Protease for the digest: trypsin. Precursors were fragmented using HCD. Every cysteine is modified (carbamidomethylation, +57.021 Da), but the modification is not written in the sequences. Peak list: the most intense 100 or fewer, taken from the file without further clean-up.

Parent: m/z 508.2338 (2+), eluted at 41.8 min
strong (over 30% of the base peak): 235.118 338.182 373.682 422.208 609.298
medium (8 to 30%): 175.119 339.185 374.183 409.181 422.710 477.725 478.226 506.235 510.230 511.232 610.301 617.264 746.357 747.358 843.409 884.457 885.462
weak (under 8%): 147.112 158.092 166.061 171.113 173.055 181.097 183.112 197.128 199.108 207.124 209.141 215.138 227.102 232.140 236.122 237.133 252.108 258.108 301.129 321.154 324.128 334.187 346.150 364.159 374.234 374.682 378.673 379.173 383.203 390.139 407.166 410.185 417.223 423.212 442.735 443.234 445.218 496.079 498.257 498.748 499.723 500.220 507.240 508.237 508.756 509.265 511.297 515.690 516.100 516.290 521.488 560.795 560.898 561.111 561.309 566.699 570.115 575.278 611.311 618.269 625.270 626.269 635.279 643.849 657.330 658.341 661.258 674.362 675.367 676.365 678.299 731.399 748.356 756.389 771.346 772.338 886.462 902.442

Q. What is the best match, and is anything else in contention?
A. [Carbamyl]-Q[Deamidated]PHVGDYR
Assignment confidence: 0.99

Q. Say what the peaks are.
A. 158.092 y1-NH3; 173.055 b1; 175.119 y1; 207.124 int(PH-CO); 209.141 int(HV-CO); 235.118 int(PH); 236.122 int(PH)+i; 237.133 int(HV); 321.154 y2-NH3; 334.187 int(PHV); 338.182 y2; 339.185 y2+i; 373.682 y6^2; 374.183 y6^2+i; 374.682 y6^2+2i; 390.139 b3-NH3; 407.166 b3; 409.181 int(HVGD); 410.185 int(HVGD)+i; 422.208 y7^2; 422.710 y7^2+i; 423.212 y7^2+2i; 499.723 prec-NH3^2; 500.220 prec-NH3^2+i; 506.235 b4; 507.240 b4+i; 510.230 y4; 511.232 y4+i; 609.298 y5; 610.301 y5+i; 661.258 b6-NH3; 746.357 y6; 747.358 y6+i; 748.356 y6+2i; 843.409 y7